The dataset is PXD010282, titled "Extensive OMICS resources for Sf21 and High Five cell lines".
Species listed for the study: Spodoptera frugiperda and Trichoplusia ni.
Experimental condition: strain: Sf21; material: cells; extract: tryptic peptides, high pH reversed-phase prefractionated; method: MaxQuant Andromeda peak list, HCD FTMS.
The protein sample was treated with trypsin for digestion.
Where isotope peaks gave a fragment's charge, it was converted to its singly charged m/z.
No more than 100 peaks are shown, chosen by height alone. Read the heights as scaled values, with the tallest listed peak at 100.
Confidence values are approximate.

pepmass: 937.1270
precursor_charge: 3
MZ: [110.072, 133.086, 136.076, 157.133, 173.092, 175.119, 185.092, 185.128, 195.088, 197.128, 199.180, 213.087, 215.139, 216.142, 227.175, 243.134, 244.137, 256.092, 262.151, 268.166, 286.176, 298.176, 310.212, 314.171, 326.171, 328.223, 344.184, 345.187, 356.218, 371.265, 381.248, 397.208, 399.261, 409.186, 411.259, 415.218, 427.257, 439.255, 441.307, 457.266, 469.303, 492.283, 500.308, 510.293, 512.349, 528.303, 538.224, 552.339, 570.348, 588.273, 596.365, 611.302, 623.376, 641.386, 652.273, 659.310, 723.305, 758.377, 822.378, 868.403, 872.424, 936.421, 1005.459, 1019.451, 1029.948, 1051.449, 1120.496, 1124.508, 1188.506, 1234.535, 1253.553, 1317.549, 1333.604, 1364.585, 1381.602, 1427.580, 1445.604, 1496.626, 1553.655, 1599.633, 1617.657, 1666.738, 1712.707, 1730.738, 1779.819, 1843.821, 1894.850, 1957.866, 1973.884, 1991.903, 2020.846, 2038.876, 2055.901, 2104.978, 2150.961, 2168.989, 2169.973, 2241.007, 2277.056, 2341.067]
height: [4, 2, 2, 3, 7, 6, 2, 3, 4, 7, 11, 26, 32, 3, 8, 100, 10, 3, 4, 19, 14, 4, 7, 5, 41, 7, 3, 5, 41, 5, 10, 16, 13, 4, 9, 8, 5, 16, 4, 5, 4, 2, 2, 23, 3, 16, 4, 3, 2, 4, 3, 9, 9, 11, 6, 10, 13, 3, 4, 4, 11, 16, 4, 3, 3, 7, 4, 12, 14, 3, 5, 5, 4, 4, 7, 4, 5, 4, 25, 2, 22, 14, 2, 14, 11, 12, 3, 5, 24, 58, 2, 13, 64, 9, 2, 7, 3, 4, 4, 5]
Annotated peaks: 175.12: y1 +R, 262.15: y2 +S, 409.19: y3 +M[+15.9949], 538.22: y4 +E, 652.27: y5 +N, 723.31: y6 +A, 822.38: y7 +V, 1051.45: y9 +DN, 1188.51: y10 +H, 1317.55: y11 +E, 1445.60: y12 +Q, 1617.66: y14 +GD, 1730.74: y15 +I, 1843.82: y16 +I, 2055.90: y18 +PD, 2168.99: y19 +I, 2341.07: y21 +TA, 243.13: b2 +LE, 356.22: b3 +I, 469.30: b4 +I, 570.35: b5 +T, 641.39: b6 +A, 345.19: y3-CH4SO, 588.27: y5-CH4SO, 659.31: y6-CH4SO, 758.38: y7-CH4SO, 872.42: y8-CH4SO, 1124.51: y10-CH4SO, 1253.55: y11-CH4SO, 1381.60: y12-CH4SO, 1496.63: y13-CH4SO, 1553.66: y14-CH4SO, 1599.63: y14-H2O, 1666.74: y15-CH4SO, 1779.82: y16-CH4SO, 1894.85: y17-CH4SO, 1991.90: y18-CH4SO, 2038.88: y18-NH3, 1019.45: y18-H2O++, 2104.98: y19-CH4SO, 2150.96: y19-H2O, 552.34: b5-H2O, 623.38: b6-H2O, 215.14: a2, 328.22: a3, 441.31: a4, 157.13: internal-AI-CO, 173.09: internal-TA, 185.09: internal-PD-CO, 185.13: internal-AI, 199.18: internal-II-CO, 213.09: internal-PD, 227.18: internal-II, 268.17: internal-ITA-H2O, 286.18: internal-ITA, 326.17: internal-IPD, 397.21: internal-AIPD, 399.26: internal-IITA, 439.26: internal-IPDI, 457.27: internal-EIIT, 611.30: internal-PDIIGD, 110.07: imm(H), 216.14: a2 iso1, 244.14: b2 iso1
Candidates, best first:
  LEIITAIPDIIGDQEHDNVANEM[+15.9949]SR, probability 99%
Molecular formula: C118H193N33O44S
Theoretical neutral mass: 2808.3600 Da
Precursor mass error: -0.3 ppm
Explained intensity: 79%
Cleavages seen: 20 of 24
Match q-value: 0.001
Residues whose order the peaks leave open: L1-E2, P8-D9, G12-D13, D17-N18